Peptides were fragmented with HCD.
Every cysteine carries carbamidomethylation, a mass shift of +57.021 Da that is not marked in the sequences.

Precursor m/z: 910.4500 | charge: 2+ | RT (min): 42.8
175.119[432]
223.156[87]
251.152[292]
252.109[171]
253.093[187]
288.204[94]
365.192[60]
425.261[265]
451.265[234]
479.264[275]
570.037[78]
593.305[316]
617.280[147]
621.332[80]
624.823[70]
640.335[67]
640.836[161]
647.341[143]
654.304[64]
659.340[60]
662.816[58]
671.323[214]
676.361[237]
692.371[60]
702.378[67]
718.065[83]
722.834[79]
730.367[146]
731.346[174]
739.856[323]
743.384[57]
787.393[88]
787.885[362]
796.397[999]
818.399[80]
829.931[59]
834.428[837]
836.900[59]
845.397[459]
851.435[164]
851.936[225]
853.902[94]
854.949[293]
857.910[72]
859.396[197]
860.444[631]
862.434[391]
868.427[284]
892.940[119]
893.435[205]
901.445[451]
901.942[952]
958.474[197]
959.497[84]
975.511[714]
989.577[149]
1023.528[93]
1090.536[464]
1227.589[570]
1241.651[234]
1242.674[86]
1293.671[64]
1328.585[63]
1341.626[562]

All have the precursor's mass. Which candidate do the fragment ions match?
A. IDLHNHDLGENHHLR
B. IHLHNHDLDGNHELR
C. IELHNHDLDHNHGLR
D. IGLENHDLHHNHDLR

IDLHNHDLGENHHLR, labeled A.

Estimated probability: 99%
Fragment assignments: y1 at 175.119, int. LH-CO at 223.156, int. LH at 251.152, int. HN at 252.109, int. HD at 253.093, y2 at 288.204, int. LHN at 365.192, y3 at 425.261, a4 at 451.265, b4 at 479.264, b5 at 593.305, y5-NH3 at 659.340, y11-NH3++ at 662.816, y11++ at 671.323, y5 at 676.361, b6 at 730.367, y12-NH3++ at 731.346, y12++ at 739.856, y6-H2O at 787.393, y13-NH3++ at 787.885, y13++ at 796.397, b7 at 845.397, y14++ at 853.902, y7 at 862.434, p-H2O++ at 901.445, p-NH3++ at 901.942, b8 at 958.474, y8 at 975.511, y9 at 1090.536, y10 at 1227.589, y11 at 1341.626